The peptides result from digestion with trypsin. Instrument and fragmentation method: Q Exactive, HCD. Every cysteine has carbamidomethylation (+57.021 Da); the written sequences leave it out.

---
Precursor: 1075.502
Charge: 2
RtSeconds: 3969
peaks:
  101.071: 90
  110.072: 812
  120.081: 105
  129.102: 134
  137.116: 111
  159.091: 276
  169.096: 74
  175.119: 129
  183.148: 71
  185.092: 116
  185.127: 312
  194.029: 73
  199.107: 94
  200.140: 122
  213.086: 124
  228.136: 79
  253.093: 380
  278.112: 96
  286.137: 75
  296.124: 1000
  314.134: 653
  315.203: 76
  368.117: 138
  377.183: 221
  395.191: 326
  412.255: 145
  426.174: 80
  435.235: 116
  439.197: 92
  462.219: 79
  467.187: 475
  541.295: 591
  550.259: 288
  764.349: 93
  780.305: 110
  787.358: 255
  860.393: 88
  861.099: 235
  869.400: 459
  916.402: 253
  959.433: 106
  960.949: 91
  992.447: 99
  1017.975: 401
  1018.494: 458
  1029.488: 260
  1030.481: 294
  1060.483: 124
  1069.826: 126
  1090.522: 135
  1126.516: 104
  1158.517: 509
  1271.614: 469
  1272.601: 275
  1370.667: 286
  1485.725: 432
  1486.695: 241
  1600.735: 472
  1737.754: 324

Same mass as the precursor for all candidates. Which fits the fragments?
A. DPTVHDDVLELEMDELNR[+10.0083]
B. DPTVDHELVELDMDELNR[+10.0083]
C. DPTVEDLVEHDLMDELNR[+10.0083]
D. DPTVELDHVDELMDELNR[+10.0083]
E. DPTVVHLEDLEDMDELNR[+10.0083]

DPTVHDDVLELEMDELNR[+10.0083], labeled A.

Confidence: 99%
Annotation:
110.072: imm(H)
185.092: a2
185.127: y1
199.107: int. PT
213.086: b2
253.093: int. HD
286.137: a3
296.124: b3-H2O
314.134: b3
368.117: int. HDD
395.191: b4-H2O
412.255: y3
435.235: int. PTVH
467.187: int. VHDD
541.295: y4
550.259: b5
780.305: b7
787.358: y6
860.393: y14-H2O++
869.400: y14++
916.402: y7
960.949: y16-NH3++
1017.975: y17++
1029.488: y8
1158.517: y9
1271.614: y10
1370.667: y11
1485.725: y12
1600.735: y13